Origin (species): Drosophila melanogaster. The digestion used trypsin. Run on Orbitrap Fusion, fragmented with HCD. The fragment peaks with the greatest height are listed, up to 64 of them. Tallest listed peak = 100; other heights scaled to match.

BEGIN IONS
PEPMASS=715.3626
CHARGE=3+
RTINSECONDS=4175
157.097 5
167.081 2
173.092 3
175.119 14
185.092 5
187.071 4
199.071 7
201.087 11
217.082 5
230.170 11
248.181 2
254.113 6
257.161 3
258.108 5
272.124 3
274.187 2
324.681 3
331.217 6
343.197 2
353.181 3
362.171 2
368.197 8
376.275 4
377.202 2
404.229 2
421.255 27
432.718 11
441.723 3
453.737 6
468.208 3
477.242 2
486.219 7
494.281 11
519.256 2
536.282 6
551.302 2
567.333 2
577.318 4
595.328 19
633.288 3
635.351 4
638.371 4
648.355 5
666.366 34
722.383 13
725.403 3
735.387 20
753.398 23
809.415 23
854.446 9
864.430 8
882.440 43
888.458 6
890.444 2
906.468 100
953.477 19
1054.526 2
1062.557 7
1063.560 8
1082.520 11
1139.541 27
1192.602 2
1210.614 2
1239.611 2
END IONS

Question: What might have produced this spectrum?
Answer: [TMT6plex]-TYTASEAEGVPSSVDFVR (0.99)

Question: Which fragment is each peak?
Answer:
157.10 int GV
167.08 int PS-H2O
173.09 int TA
175.12 y1
185.09 int PS
187.07 int EG
199.07 int SE-H2O
201.09 int EA
217.08 int SE
230.17 cleaved tag
254.11 int PSS-H2O
257.16 y2-NH3
258.11 int AEG
272.12 int PSS
274.19 y2
331.22 b1
353.18 y6-NH3^2+
362.17 int VDF
404.23 y3-NH3
421.26 y3
453.74 y8^2+
486.22 int PSSVD
494.28 b2
519.26 y4-NH3
536.28 y4
567.33 a3
577.32 b3-H2O
595.33 b3
633.29 int PSSVDF
635.35 y5
638.37 a4
648.36 b4-H2O
666.37 b4
722.38 y6
725.40 a5
735.39 b5-H2O
753.40 b5
809.42 y7
854.45 a6
864.43 b6-H2O
882.44 b6
888.46 y8-H2O
906.47 y8
953.48 b7
1054.53 a8
1062.56 y10
1063.56 y10 isotope
1082.52 b8
1139.54 b9

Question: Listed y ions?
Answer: y1, y2, y3, y4, y5, y6, y7, y8 and y10.

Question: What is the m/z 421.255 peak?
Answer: At m/z 421.255: y3, corresponding to the last 3 residues (FVR), charge 1+.

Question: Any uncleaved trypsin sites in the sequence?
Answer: No missed cleavages.